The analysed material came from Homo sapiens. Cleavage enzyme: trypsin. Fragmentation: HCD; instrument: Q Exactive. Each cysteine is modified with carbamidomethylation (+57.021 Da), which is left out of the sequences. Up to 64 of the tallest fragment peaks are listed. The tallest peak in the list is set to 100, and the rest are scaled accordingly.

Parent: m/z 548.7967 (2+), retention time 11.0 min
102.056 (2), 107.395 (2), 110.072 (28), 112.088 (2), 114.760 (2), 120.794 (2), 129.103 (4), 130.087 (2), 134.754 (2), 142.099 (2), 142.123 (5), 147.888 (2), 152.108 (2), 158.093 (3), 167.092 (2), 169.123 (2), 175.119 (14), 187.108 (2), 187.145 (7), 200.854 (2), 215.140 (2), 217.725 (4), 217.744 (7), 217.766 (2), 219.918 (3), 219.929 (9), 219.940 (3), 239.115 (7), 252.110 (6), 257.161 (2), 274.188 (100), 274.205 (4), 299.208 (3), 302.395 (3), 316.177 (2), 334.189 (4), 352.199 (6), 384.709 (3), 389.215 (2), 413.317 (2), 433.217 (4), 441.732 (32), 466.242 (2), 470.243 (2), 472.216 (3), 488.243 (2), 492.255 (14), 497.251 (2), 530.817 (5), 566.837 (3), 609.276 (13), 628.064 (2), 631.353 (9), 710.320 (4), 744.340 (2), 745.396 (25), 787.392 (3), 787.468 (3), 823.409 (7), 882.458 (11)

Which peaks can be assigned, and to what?
H immonium (110.072); R-NH3 immonium (112.088); y_1-NH3+ (158.093); y_1+ (175.119); a_2+ (187.145); b_2+ (215.140); internal TH (239.115); internal HN (252.110); y_2-NH3+ (257.161); y_2+ (274.188); y_4++ (316.177); b_3-H2O+ (334.189); b_3+ (352.199); y_3+ (389.215); y_6-NH3++ (433.217); y_6++ (441.732); b_4+ (466.242); internal NK[+114.0429]D (472.216); y_7++ (492.255); internal HNK[+114.0429]D (609.276); y_4+ (631.353); y_5+ (745.396); b_6+ (823.409); y_6+ (882.458)

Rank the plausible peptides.
LTHNK[+114.0429]DVR
Confidence: secure
Also possible: n/a

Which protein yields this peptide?
Acidic fibroblast growth factor intracellular-binding protein (FIBP, O43427), residues 293 to 300.

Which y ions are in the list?
y1, y2, y3, y4, y5, y6 and y7.

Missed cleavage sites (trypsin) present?
No missed cleavages.